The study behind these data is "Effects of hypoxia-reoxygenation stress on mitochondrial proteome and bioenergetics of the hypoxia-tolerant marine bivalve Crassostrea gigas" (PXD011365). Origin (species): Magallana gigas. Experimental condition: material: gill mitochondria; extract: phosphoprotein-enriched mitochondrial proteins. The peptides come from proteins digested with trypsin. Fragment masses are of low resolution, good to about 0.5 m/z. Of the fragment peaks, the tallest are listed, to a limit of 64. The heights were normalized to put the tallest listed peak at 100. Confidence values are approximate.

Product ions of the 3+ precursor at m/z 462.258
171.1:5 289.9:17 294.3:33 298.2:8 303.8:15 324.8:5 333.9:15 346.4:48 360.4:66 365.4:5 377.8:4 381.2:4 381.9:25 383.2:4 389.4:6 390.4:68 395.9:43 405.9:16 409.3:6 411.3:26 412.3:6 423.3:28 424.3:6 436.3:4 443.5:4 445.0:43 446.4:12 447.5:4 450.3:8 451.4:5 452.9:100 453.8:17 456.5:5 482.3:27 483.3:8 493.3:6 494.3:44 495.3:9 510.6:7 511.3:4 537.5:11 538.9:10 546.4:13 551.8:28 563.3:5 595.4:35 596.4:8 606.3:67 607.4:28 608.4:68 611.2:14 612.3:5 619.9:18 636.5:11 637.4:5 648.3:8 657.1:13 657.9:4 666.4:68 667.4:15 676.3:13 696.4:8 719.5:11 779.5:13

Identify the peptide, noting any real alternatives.
1. GHGIAGILAETAFK (prob. 98%)

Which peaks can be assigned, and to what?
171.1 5 ?
289.9 17 ?
294.3 33 y2
298.2 8 y5^2
303.8 15 b7^2
324.8 5 ?
333.9 15 y6^2
346.4 48 ?
360.4 66 b8^2
365.4 5 ?
377.8 4 ?
381.2 4 ?
381.9 25 ?
383.2 4 ?
389.4 6 ?
390.4 68 y7^2
395.9 43 b9^2
405.9 16 ?
409.3 6 ?
411.3 26 ?
412.3 6 ?
423.3 28 ?
424.3 6 ?
436.3 4 b5
443.5 4 ?
445.0 43 ?
446.4 12 ?
447.5 4 ?
450.3 8 ?
451.4 5 ?
452.9 100 ?
453.8 17 ?
456.5 5 ?
482.3 27 ?
483.3 8 ?
493.3 6 b6
494.3 44 ?
495.3 9 ?
510.6 7 ?
511.3 4 ?
537.5 11 b12-18^2
538.9 10 ?
546.4 13 b12^2
551.8 28 ?
563.3 5 ?
595.4 35 y5
596.4 8 y5 M+1
606.3 67 b7
607.4 28 b7 M+1
608.4 68 ?
611.2 14 ?
612.3 5 ?
619.9 18 b13^2
636.5 11 ?
637.4 5 ?
648.3 8 y6-18
657.1 13 ?
657.9 4 ?
666.4 68 y6
667.4 15 y6 M+1
676.3 13 ?
696.4 8 ?
719.5 11 b8
779.5 13 y7

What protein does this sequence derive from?
Protein NATD1 (A0A8W8M4A5), residues 77 to 90; it is shared, with other genes numbering 1.

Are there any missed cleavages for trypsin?
Missed sites: 0.

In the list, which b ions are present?
b5, b6, b7, b8, b9, b12 and b13.